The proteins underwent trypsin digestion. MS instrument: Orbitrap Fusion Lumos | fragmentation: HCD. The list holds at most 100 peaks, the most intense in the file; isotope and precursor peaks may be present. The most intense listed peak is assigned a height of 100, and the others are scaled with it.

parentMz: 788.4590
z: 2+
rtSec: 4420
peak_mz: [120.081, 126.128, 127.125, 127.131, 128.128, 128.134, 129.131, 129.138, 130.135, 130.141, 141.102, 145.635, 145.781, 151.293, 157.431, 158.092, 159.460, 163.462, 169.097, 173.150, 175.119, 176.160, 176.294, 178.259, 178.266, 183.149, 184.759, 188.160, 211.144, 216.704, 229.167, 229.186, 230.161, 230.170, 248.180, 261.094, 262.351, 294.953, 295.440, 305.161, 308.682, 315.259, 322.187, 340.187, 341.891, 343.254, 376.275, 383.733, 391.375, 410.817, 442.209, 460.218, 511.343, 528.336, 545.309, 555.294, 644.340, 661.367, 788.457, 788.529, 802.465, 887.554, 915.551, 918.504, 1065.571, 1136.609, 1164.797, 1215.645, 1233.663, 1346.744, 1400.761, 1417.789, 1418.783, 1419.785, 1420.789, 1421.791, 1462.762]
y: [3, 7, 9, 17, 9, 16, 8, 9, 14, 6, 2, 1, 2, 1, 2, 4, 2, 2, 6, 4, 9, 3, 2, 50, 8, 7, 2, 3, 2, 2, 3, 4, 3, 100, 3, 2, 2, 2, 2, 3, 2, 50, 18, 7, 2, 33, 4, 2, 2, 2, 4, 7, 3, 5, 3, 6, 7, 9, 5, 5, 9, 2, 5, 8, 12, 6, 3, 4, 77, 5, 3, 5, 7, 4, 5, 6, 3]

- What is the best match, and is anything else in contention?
  (tmt)-IPAFGSIPIEFR, 99%

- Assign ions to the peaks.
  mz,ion
120.081,immonium F
126.128,reporter ion
127.125,reporter ion
127.131,reporter ion
128.128,reporter ion
128.134,reporter ion
129.131,reporter ion
129.138,reporter ion
130.135,reporter ion
130.141,reporter ion
141.102,internal-PA-CO
158.092,y1-NH3
169.097,internal-PA
175.119,y1
183.149,internal-IP-CO
211.144,internal-IP
230.170,tag ion
305.161,y2-NH3
315.259,a1
322.187,y2
340.187,internal-PIE
343.254,b1
460.218,internal-PAFGS
511.343,b3
644.340,y5-NH3
661.367,y5
788.457,prec^2
802.465,b6
887.554,a7
915.551,b7
918.504,y8
1065.571,y9
1136.609,y10
1215.645,y11-H2O
1233.663,y11

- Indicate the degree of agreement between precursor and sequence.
  The computed m/z is 788.4585; the error is therefore +0.7 ppm.

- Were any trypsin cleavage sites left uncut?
  None present.

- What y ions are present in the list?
  y1, y2, y5, y8, y9, y10 and y11.

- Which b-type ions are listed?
  b1, b3, b6 and b7.